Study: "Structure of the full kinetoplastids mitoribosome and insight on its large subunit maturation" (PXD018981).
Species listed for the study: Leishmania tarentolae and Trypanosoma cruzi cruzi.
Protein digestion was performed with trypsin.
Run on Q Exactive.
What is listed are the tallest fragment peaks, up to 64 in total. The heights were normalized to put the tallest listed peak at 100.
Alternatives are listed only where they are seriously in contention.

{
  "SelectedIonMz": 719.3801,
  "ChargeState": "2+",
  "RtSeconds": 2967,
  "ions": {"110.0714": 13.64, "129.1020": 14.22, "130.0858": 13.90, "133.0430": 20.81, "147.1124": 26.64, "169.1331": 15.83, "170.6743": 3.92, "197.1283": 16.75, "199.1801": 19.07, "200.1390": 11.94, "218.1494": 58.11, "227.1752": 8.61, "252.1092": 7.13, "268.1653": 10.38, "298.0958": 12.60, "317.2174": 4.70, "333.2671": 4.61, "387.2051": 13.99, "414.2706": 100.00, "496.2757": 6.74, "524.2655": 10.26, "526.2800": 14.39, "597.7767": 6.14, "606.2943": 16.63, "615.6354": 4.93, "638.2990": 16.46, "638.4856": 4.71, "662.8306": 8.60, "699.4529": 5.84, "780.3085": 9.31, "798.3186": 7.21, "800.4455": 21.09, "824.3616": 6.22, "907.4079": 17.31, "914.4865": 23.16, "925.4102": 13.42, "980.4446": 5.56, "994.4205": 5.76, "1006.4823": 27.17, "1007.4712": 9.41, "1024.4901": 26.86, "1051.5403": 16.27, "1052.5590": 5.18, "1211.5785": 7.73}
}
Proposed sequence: ILC(+57.02)HNGETVPVAK
Probability: 99%
Also possible: none found
Calculated mass: 1436.7446 Da
Precursor mass error: +0.7 ppm
Bonds covered: 11 of 12
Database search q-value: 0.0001
Annotation:
y1 +K	147.1124
y2 +A	218.1494
y3 +V	317.2174
y4 +P	414.2706
y8	800.4455
y9 +N	914.4865
y10 +H	1051.5403
y10²⁺	526.2800
y11 +C(+57.02)	1211.5785
y11²⁺	606.2943
y12²⁺ +L	662.8306
b2 +IL	227.1752
b3 +C(+57.02)	387.2051
b4 +H	524.2655
b5 +N	638.2990
b7 +GE	824.3616
b8 +T	925.4102
b9 +V	1024.4901
y1-H2O	129.1020
y1-NH3	130.0858
y2-H2O	200.1390
y11-NH3²⁺	597.7767
b8-H2O	907.4079
b9-H2O	1006.4823
b9-NH3	1007.4712
a2	199.1801
internal VP-CO	169.1331
internal VP	197.1283
internal HN	252.1092
internal PVA	268.1653
internal C(+57.02)H	298.0958
immonium H	110.0714
immonium C(cam)	133.0430